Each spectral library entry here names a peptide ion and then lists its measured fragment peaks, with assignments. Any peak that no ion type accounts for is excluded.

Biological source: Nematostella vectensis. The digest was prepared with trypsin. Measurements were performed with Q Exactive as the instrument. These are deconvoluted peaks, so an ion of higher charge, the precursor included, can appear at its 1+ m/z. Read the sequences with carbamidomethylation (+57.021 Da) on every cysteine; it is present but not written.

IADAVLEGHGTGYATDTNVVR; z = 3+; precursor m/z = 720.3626
```text
m/z 1974.948, rel_int 999, ion y_19;
m/z 1689.818, rel_int 821, ion y_16;
m/z 1253.608, rel_int 401, ion y_12;
m/z 804.419, rel_int 343, ion y_7;
m/z 1447.685, rel_int 328, ion y_14;
m/z 300.155, rel_int 327, ion b_3;
m/z 157.134, rel_int 303, ion a_2;
m/z 1788.887, rel_int 299, ion y_17;
m/z 588.345, rel_int 296, ion y_5;
m/z 185.128, rel_int 290, ion b_2;
m/z 175.119, rel_int 274, ion y_1;
m/z 1859.920, rel_int 268, ion y_18;
m/z 1390.665, rel_int 234, ion y_13;
m/z 1576.729, rel_int 211, ion y_15;
m/z 1671.813, rel_int 203, ion y_16-H2O;
m/z 1095.545, rel_int 190, ion y_10;
m/z 1023.508, rel_int 185, ion y_20²⁺;
m/z 371.193, rel_int 175, ion b_4;
m/z 875.461, rel_int 163, ion y_8;
m/z 1957.937, rel_int 158, ion y_19-NH3;
m/z 357.176, rel_int 140, ion int. ADAV;
m/z 703.367, rel_int 131, ion y_6;
m/z 258.108, rel_int 115, ion int. ADA;
m/z 779.873, rel_int 56, ion y_15-H2O²⁺;
m/z 343.198, rel_int 56, ion a_4;
m/z 1038.517, rel_int 55, ion y_9;
m/z 487.298, rel_int 50, ion y_4;
m/z 195.087, rel_int 43, ion int. GH;
m/z 187.071, rel_int 38, ion int. AD;
m/z 243.133, rel_int 38, ion int. LE;
m/z 470.265, rel_int 33, ion b_5;
m/z 274.187, rel_int 33, ion y_2;
m/z 886.434, rel_int 33, ion y_17-NH3²⁺;
m/z 286.139, rel_int 33, ion int. DAV;
m/z 215.138, rel_int 28, ion int. LE-CO;
m/z 442.267, rel_int 28, ion a_5;
m/z 171.113, rel_int 27, ion int. AV
```
Match probability: 0.99

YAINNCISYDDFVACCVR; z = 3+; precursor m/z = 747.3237
```text
m/z 665.285, rel_int 999, ion y_5;
m/z 764.353, rel_int 413, ion y_6;
m/z 594.248, rel_int 315, ion y_4;
m/z 1329.539, rel_int 134, ion b_11;
m/z 911.419, rel_int 122, ion y_7;
m/z 434.217, rel_int 96, ion y_3;
m/z 175.119, rel_int 91, ion y_1;
m/z 1026.447, rel_int 87, ion y_8;
m/z 1141.471, rel_int 85, ion y_9;
m/z 235.108, rel_int 79, ion b_2;
m/z 223.108, rel_int 65, ion int. SY-CO;
m/z 1391.568, rel_int 60, ion y_11;
m/z 736.310, rel_int 59, ion b_6;
m/z 481.156, rel_int 55, ion int. SYDD;
m/z 719.281, rel_int 49, ion b_6-NH3;
m/z 251.103, rel_int 48, ion int. SY;
m/z 832.366, rel_int 46, ion b_7-NH3;
m/z 849.391, rel_int 45, ion b_7;
m/z 233.092, rel_int 41, ion int. SY-H2O;
m/z 394.126, rel_int 38, ion int. YDD;
m/z 207.113, rel_int 35, ion a_2;
m/z 366.131, rel_int 35, ion int. SYD;
m/z 274.187, rel_int 30, ion y_2;
m/z 279.097, rel_int 29, ion int. YD;
m/z 576.281, rel_int 27, ion b_5;
m/z 919.402, rel_int 26, ion b_8-NH3;
m/z 389.125, rel_int 24, ion int. NNC;
m/z 297.627, rel_int 24, ion y_4²⁺;
m/z 502.208, rel_int 22, ion int. INNC;
m/z 936.424, rel_int 21, ion b_8;
m/z 648.256, rel_int 20, ion y_5-NH3;
m/z 417.195, rel_int 20, ion y_3-NH3;
m/z 228.134, rel_int 19, ion int. IN;
m/z 232.075, rel_int 19, ion int. AC;
m/z 1304.547, rel_int 19, ion y_10;
m/z 918.411, rel_int 18, ion b_8-H2O;
m/z 378.128, rel_int 17, ion int. DDF;
m/z 462.235, rel_int 15, ion b_4;
m/z 200.140, rel_int 15, ion int. IN-CO;
m/z 348.190, rel_int 15, ion b_3;
m/z 559.252, rel_int 14, ion b_5-NH3;
m/z 231.061, rel_int 13, ion int. DD;
m/z 171.113, rel_int 13, ion int. VA;
m/z 1312.520, rel_int 12, ion b_11-NH3;
m/z 201.123, rel_int 11, ion int. IS;
m/z 229.094, rel_int 11, ion int. NN;
m/z 1476.611, rel_int 11, ion b_12
```
Match probability: 0.99

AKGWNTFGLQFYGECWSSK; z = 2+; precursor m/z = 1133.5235
```text
m/z 2266.041, rel_int 999, ion precursor;
m/z 1461.647, rel_int 210, ion y_12;
m/z 853.347, rel_int 155, ion y_7;
m/z 1163.482, rel_int 135, ion y_9;
m/z 1016.409, rel_int 123, ion y_8;
m/z 667.286, rel_int 106, ion y_5;
m/z 1291.535, rel_int 95, ion y_10;
m/z 1608.717, rel_int 93, ion y_13;
m/z 321.175, rel_int 80, ion y_3;
m/z 1103.549, rel_int 57, ion b_10;
m/z 1823.795, rel_int 56, ion y_15;
m/z 507.255, rel_int 56, ion y_4;
m/z 1274.509, rel_int 48, ion y_10-NH3;
m/z 234.145, rel_int 47, ion y_2;
m/z 805.392, rel_int 36, ion b_7;
m/z 415.244, rel_int 31, ion a_4;
m/z 1709.744, rel_int 28, ion y_14;
m/z 975.496, rel_int 27, ion b_9;
m/z 796.328, rel_int 27, ion y_6;
m/z 443.238, rel_int 26, ion b_4;
m/z 1413.686, rel_int 22, ion b_12;
m/z 557.279, rel_int 14, ion b_5;
m/z 1097.997, rel_int 14, ion y_18²⁺;
m/z 244.108, rel_int 13, ion int. GW;
m/z 159.092, rel_int 13, ion Imm-W;
m/z 641.306, rel_int 12, ion b_6-NH3;
m/z 2066.881, rel_int 12, ion y_17;
m/z 200.139, rel_int 11, ion b_2;
m/z 1250.627, rel_int 11, ion b_11;
m/z 1599.740, rel_int 11, ion b_14;
m/z 216.134, rel_int 10, ion y_2-H2O;
m/z 1404.621, rel_int 10, ion y_11
```
Match probability: 0.99